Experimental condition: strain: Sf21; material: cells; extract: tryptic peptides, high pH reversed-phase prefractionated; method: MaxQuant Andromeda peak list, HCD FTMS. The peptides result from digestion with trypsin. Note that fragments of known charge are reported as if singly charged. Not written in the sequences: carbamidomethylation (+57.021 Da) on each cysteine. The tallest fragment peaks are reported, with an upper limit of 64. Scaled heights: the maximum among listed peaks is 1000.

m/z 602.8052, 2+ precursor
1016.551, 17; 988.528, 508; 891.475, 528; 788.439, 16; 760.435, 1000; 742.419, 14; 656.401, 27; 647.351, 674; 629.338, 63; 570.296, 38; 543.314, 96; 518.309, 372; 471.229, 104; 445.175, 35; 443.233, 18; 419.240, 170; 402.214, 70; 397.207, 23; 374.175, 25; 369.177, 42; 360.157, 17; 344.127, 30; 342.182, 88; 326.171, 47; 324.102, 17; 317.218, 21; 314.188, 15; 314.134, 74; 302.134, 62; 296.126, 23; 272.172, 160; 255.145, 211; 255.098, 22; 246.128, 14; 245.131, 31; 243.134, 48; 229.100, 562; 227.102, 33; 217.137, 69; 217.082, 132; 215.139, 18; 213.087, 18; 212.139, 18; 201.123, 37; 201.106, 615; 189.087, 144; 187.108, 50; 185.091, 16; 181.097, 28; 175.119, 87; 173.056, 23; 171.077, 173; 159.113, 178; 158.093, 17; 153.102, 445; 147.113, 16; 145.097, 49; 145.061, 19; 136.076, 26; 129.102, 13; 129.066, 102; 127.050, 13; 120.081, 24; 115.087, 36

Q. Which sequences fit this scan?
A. TDPMIEVFPR - 0.99

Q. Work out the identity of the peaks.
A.
mz,ion
175.119,y1
272.172,y2
419.240,y3
518.309,y4
647.351,y5
760.435,y6
891.475,y7
988.528,y8
217.082,b2
314.134,b3
445.175,b4
158.093,y1-NH3
255.145,y2-NH3
402.214,y3-NH3
629.338,y5-H2O
742.419,y6-H2O
296.126,b3-H2O
189.087,a2
185.091,internal DP-CO
201.106,internal PM-CO
213.087,internal DP
215.139,internal IE-CO
217.137,internal MI-CO
229.100,internal PM
243.134,internal IE
245.131,internal MI
342.182,internal PMI
344.127,internal DPM
374.175,internal MIE
471.229,internal PMIE
570.296,internal PMIEV
120.081,imm. F

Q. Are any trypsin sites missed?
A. No missed cleavages.

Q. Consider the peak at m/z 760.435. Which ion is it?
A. Ion y6 is the peak at m/z 760.435: the last 6 residues (IEVFPR), charge 1+.

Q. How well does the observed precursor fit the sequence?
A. The calculated m/z comes out at 602.8052, for an error of 0.0 ppm.

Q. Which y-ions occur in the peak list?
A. y1, y2, y3, y4, y5, y6, y7 and y8.